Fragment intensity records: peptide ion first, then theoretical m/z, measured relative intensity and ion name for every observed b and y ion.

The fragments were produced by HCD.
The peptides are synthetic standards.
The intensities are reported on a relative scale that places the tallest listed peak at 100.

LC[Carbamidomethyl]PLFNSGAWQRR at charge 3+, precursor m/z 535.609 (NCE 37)
666.352 = 100 (y11++)
561.284 = 29 (y9++)
617.826 = 22 (y10++)
175.119 = 17 (y1+)
274.122 = 11 (b2+)
645.358 = 6 (y4+)
487.749 = 5 (y8++)
860.449 = 2 (y7+)
974.492 = 2 (y8+)
430.728 = 1 (y7++)
773.417 = 1 (y6+)
1121.560 = 1 (y9+)

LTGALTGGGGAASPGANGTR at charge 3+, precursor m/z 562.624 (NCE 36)
575.290 = 100 (y6+)
215.139 = 74 (b2+)
672.342 = 63 (y7+)
343.198 = 62 (b4+)
336.675 = 45 (y7++)
830.411 = 38 (y9+)
1129.534 = 29 (y14+)
333.188 = 26 (y3+)
447.231 = 26 (y4+)
518.268 = 26 (y5+)
175.119 = 23 (y1+)
759.374 = 23 (y8+)
272.160 = 20 (b3+)
1072.513 = 14 (y13+)
1230.582 = 14 (y15+)
901.449 = 12 (y10+)
1015.492 = 11 (y12+)
958.470 = 9 (y11+)
380.191 = 6 (y8++)

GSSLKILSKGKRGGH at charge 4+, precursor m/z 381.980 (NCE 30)
413.736 = 100 (y8++)
460.953 = 51 (y13+++)
145.061 = 31 (b2+)
306.172 = 22 (y6++)
470.278 = 22 (y9++)
370.220 = 20 (y7++)
526.820 = 20 (y10++)
489.963 = 15 (y14+++)
394.247 = 13 (y11+++)
431.942 = 13 (y12+++)
590.867 = 13 (y11++)
826.464 = 9 (y8+)
611.337 = 7 (y6+)

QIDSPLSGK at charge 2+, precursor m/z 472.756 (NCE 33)
501.303 = 100 (y5+)
291.166 = 91 (y3+)
703.362 = 83 (y7+)
588.335 = 42 (y6+)
204.134 = 39 (y2+)
147.113 = 37 (y1+)
404.250 = 18 (y4+)
251.155 = 16 (y5++)
816.446 = 9 (y8+)
242.150 = 6 (b2+)
798.399 = 4 (b8+)
294.671 = 2 (y6++)

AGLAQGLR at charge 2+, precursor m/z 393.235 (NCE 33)
544.320 = 100 (y5+)
473.283 = 46 (y4+)
345.224 = 30 (y3+)
175.119 = 29 (y1+)
714.426 = 19 (y7+)
242.150 = 16 (b3+)
657.404 = 13 (y6+)
129.066 = 6 (b2+)
288.203 = 2 (y2+)
313.187 = 2 (b4+)

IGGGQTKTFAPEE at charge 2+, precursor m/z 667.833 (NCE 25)
374.156 = 100 (y3+)
961.510 = 69 (b10+)
594.306 = 11 (b12++)
445.193 = 10 (y4+)
890.473 = 8 (b9+)
922.452 = 5 (y8+)
148.060 = 4 (y1+)
529.785 = 4 (b11++)
1221.575 = 4 (y12+)
171.113 = 3 (b2+)
413.214 = 3 (b5+)
642.357 = 3 (b7+)
821.404 = 3 (y7+)
1187.605 = 3 (b12+)
277.103 = 2 (y2+)
481.259 = 2 (b10++)
514.262 = 2 (b6+)
611.291 = 2 (y12++)
743.405 = 2 (b8+)
1164.553 = 2 (y11+)
228.134 = 1 (b3+)
285.156 = 1 (b4+)

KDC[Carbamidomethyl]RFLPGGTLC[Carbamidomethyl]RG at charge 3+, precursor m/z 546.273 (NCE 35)
817.398 = 100 (y8+)
720.346 = 84 (y7+)
754.858 = 63 (y13++)
697.345 = 54 (y12++)
409.203 = 49 (y8++)
663.324 = 27 (y6+)
820.413 = 22 (b6+)
410.710 = 20 (b6++)
505.255 = 15 (y4+)
392.171 = 14 (y3+)
354.168 = 10 (b5++)
606.303 = 10 (y5+)
707.329 = 8 (b5+)
280.634 = 6 (b4++)
560.261 = 6 (b4+)
459.237 = 5 (b7++)
930.483 = 5 (y9+)
244.129 = 4 (b2+)
617.330 = 4 (y11++)
703.339 = 4 (b12++)
1077.551 = 4 (y10+)
566.782 = 3 (b10++)
232.140 = 2 (y2+)
487.747 = 2 (b8++)
516.258 = 2 (b9++)
974.488 = 2 (b8+)
303.655 = 1 (y5++)

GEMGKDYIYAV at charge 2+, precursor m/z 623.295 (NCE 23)
894.403 = 100 (b8+)
1057.466 = 80 (b9+)
189.123 = 57 (y2+)
1128.503 = 31 (b10+)
529.237 = 24 (b9++)
118.086 = 16 (y1+)
352.187 = 16 (y3+)
781.319 = 13 (b7+)
564.755 = 12 (b10++)
928.477 = 12 (y8+)
1059.518 = 11 (y9+)
187.071 = 9 (b2+)
447.705 = 7 (b8++)
503.228 = 4 (b5+)
530.263 = 4 (y9++)
318.112 = 2 (b3+)

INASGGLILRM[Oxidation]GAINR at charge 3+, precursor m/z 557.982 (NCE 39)
228.134 = 100 (b2+)
175.119 = 64 (y1+)
530.305 = 34 (y5+)
613.330 = 32 (b7+)
687.388 = 30 (y13++)
643.872 = 27 (y12++)
722.906 = 27 (y14++)
779.928 = 23 (y15++)
299.171 = 16 (b3+)
498.303 = 16 (b10++)
402.246 = 14 (y3+)
386.203 = 9 (b4+)
289.162 = 7 (y2+)
473.766 = 7 (y8++)
615.361 = 7 (y11++)
473.283 = 5 (y4+)
726.414 = 5 (b8+)
417.224 = 2 (y7++)
500.246 = 2 (b6+)
586.850 = 2 (y10++)
692.392 = 2 (b14++)

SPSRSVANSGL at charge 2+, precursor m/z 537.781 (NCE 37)
799.406 = 100 (b8+)
685.363 = 96 (b7+)
132.102 = 79 (y1+)
189.123 = 59 (y2+)
943.459 = 56 (b10+)
614.326 = 40 (b6+)
886.438 = 27 (b9+)
276.155 = 23 (y3+)
428.225 = 18 (b4+)
515.257 = 17 (b5+)
400.206 = 16 (b8++)
890.469 = 15 (y9+)
185.092 = 13 (b2+)
343.185 = 9 (b7++)
307.666 = 6 (b6++)
443.723 = 6 (b9++)
803.437 = 5 (y8+)
390.198 = 4 (y4+)

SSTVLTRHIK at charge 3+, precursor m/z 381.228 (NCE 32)
767.489 = 100 (y6+)
147.113 = 64 (y1+)
654.405 = 56 (y5+)
384.248 = 45 (y6++)
433.782 = 36 (y7++)
175.071 = 35 (b2+)
484.306 = 29 (y8++)
527.822 = 21 (y9++)
260.197 = 15 (y2+)
866.557 = 14 (y7+)
397.256 = 11 (y3+)
553.357 = 7 (y4+)
327.706 = 4 (y5++)
373.214 = 3 (b7++)
882.479 = 2 (b8+)

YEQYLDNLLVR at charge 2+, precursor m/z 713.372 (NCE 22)
421.172 = 100 (b3+)
567.319 = 96 (y9++)
293.113 = 88 (b2+)
729.425 = 77 (y6+)
1005.573 = 67 (y8+)
842.509 = 63 (y7+)
175.119 = 51 (y1+)
274.187 = 40 (y2+)
387.271 = 37 (y3+)
1133.631 = 35 (y9+)
584.235 = 33 (b4+)
614.398 = 26 (y5+)
697.319 = 21 (b5+)
500.355 = 12 (y4+)
631.841 = 9 (y10++)
812.346 = 5 (b6+)
1039.473 = 5 (b8+)
421.758 = 4 (y7++)
1152.557 = 4 (b9+)
1251.626 = 4 (b10+)
503.290 = 2 (y8++)
1262.674 = 2 (y10+)

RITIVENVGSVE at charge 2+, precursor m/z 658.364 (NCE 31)
826.478 = 100 (b7+)
247.129 = 76 (y2+)
1069.600 = 72 (b10+)
148.060 = 58 (y1+)
925.547 = 49 (b8+)
583.393 = 44 (b5+)
463.277 = 42 (b8++)
712.435 = 34 (b6+)
982.568 = 34 (b9+)
413.743 = 30 (b7++)
484.324 = 23 (b4+)
491.788 = 18 (b9++)
391.182 = 12 (y4+)
1168.668 = 11 (b11+)
356.721 = 10 (b6++)
490.251 = 7 (y5+)
334.161 = 5 (y3+)
371.240 = 4 (b3+)
535.304 = 4 (b10++)
270.192 = 3 (b2+)
604.294 = 2 (y6+)

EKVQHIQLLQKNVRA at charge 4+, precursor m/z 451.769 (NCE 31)
459.267 = 100 (y4+)
587.362 = 45 (y5+)
516.311 = 30 (y13+++)
345.224 = 28 (y3+)
591.870 = 25 (y10++)
660.399 = 22 (y11++)
535.327 = 21 (y9++)
715.421 = 20 (y6+)
440.602 = 18 (y11+++)
471.298 = 15 (y8++)
294.185 = 10 (y5++)
488.782 = 10 (b8++)
432.240 = 8 (b7++)
828.505 = 8 (y7+)
559.009 = 7 (y14+++)
622.331 = 7 (b5+)
246.156 = 6 (y2+)
483.288 = 5 (y12+++)
414.756 = 4 (y7++)
545.324 = 4 (b9++)
941.589 = 4 (y8+)
357.213 = 3 (b3+)
358.214 = 3 (y6++)
394.915 = 3 (y10+++)
1069.648 = 3 (y9+)
258.145 = 2 (b2+)
311.669 = 2 (b5++)
368.211 = 2 (b6++)
487.284 = 2 (b12+++)
520.307 = 2 (b13+++)
724.428 = 2 (y12++)
230.137 = 1 (y4++)
609.354 = 1 (b10++)
735.415 = 1 (b6+)
976.557 = 1 (b8+)
1089.641 = 1 (b9+)